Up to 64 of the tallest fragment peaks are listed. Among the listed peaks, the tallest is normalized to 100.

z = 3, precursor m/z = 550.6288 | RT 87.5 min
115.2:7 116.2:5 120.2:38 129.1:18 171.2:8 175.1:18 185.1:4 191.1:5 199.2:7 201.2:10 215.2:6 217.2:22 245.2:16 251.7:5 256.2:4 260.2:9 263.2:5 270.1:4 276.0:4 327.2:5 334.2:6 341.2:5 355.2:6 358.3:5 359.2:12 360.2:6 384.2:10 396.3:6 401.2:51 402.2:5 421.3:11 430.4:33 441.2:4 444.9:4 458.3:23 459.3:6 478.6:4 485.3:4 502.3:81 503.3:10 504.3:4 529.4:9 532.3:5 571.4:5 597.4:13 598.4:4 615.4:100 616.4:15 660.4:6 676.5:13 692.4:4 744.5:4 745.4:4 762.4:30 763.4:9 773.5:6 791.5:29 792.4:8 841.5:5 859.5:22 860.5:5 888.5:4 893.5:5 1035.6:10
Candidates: {"MKVVAFDPFLTPER": "confident"}
Elemental formula: C77H120N18O20S
Monoisotopic mass: 1648.8647 Da
Share of listed intensity explained: 76%
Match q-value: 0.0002
Fragment annotation:
115.2 7 unknown
116.2 5 unknown
120.2 38 F immonium
129.1 18 unknown
171.2 8 unknown
175.1 18 y1
185.1 4 unknown
191.1 5 unknown
199.2 7 unknown
201.2 10 y3^2
215.2 6 unknown
217.2 22 unknown
245.2 16 unknown
251.7 5 y4^2
256.2 4 unknown
260.2 9 b2
263.2 5 unknown
270.1 4 unknown
276.0 4 unknown
327.2 5 unknown
334.2 6 unknown
341.2 5 b3-H2O
355.2 6 unknown
358.3 5 unknown
359.2 12 b3
360.2 6 unknown
384.2 10 y3-NH3
396.3 6 b7^2
401.2 51 y3
402.2 5 y3 isotope
421.3 11 y7-H2O^2
430.4 33 y7^2
441.2 4 b4-NH3
444.9 4 b8^2
458.3 23 b4
459.3 6 b4 isotope
478.6 4 unknown
485.3 4 y4-NH3
502.3 81 y4
503.3 10 y4 isotope
504.3 4 unknown
529.4 9 b5
532.3 5 unknown
571.4 5 unknown
597.4 13 unknown
598.4 4 unknown
615.4 100 y5
616.4 15 y5 isotope
660.4 6 unknown
676.5 13 b6
692.4 4 unknown
744.5 4 y6-H2O
745.4 4 unknown
762.4 30 y6
763.4 9 y6 isotope
773.5 6 b7-H2O
791.5 29 b7
792.4 8 b7 isotope
841.5 5 y7-H2O
859.5 22 y7
860.5 5 y7 isotope
888.5 4 b8
893.5 5 unknown
1035.6 10 b9

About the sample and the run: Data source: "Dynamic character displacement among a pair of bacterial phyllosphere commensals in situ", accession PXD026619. Organisms in this study: Rhizobium sp. Leaf68 and Sphingomonas sp. Leaf257. The protein sample was treated with trypsin for digestion. Measured on Orbitrap Fusion (HCD). Fragments were measured at unit resolution, so match them within 0.5 m/z.